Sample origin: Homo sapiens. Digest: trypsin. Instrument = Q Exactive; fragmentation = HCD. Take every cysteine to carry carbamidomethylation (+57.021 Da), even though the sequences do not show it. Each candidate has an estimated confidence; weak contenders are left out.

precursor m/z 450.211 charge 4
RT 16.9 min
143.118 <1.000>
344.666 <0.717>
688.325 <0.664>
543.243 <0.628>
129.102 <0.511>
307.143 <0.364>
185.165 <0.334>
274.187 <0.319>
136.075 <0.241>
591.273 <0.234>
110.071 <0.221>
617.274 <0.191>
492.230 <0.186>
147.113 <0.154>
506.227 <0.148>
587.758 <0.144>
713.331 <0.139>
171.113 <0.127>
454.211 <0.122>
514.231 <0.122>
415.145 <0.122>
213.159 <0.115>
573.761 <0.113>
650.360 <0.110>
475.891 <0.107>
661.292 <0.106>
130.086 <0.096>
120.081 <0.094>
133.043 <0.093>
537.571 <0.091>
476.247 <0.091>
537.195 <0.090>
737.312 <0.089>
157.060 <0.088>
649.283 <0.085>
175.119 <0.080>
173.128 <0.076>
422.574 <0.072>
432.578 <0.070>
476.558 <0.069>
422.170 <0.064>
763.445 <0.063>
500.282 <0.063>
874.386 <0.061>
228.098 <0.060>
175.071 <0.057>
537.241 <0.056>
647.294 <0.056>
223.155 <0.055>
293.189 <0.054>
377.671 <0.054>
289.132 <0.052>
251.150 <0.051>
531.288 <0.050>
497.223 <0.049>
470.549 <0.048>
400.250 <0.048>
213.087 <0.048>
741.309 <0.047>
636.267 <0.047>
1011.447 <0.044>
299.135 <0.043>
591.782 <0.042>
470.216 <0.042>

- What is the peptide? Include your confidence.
  GLSDKQ(deam)REEHYFCK [strong]

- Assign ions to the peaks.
  imm. H: 110.07
imm. F: 120.08
y1-H2O: 129.10
y1-NH3: 130.09
imm. C(cam): 133.04
imm. Y: 136.08
a2: 143.12
y1: 147.11
b2: 171.11
y2-H2O: 289.13
y2: 307.14
y5++: 377.67
y3: 454.21
y10+++: 475.89
y11+++: 514.23
y12+++: 543.24
y4: 617.27
y9++: 649.28
y10++: 713.33
y5-NH3: 737.31

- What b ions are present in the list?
  b2.

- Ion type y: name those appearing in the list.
  y1, y2, y3, y4, y5, y9, y10, y11 and y12.